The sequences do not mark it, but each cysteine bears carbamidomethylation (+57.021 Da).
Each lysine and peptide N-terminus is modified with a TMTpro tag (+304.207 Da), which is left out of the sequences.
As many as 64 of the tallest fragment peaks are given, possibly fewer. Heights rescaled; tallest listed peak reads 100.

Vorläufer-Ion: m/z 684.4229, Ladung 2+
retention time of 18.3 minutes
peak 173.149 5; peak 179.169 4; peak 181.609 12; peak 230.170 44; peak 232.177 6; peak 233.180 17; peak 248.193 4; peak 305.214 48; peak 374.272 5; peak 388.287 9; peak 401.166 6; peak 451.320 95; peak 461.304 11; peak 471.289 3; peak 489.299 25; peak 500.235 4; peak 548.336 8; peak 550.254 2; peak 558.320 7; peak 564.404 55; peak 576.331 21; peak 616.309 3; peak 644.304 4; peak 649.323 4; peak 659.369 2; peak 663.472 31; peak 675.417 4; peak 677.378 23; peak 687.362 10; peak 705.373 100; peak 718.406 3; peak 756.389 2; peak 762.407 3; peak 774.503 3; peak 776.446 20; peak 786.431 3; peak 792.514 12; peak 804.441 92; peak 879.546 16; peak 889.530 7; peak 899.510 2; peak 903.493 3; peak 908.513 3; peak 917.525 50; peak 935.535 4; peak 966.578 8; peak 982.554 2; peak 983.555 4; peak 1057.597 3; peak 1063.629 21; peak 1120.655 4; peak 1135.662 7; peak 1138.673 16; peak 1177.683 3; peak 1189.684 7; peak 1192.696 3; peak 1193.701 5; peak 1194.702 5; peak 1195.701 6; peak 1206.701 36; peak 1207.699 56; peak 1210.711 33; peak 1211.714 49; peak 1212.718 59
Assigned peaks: y1 451.320, y2 564.404, y3 663.472, y4 792.514, y5 879.546, y6 966.578, b2 489.299, b3 576.331, b4 705.373, b5 804.441, b6 917.525, y4-18 774.503, b2-18 471.289, b3-18 558.320, b4-18 687.362, b5-18 786.431, b6-18 899.510, a1 374.272, a2 461.304, a3 548.336, a4 677.378, a5 776.446, a6 889.530, p-18(2+) 675.417, tag ion 305.214
Suggested sequence: PSSEVIK
Probability correct: 0.99
Mods: only the fixed ones | Mass error: -0.3 ppm | Bond coverage: 6 of 6 | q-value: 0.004 | From protein: ELAV-like protein 1 (ELAVL1, Q15717) | Protein positions: 98-104

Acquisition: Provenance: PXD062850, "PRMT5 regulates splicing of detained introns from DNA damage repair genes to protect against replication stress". Organism(s): Homo sapiens. Proteolytic enzyme: trypsin. MS/MS on Orbitrap Eclipse, fragmentation by HCD.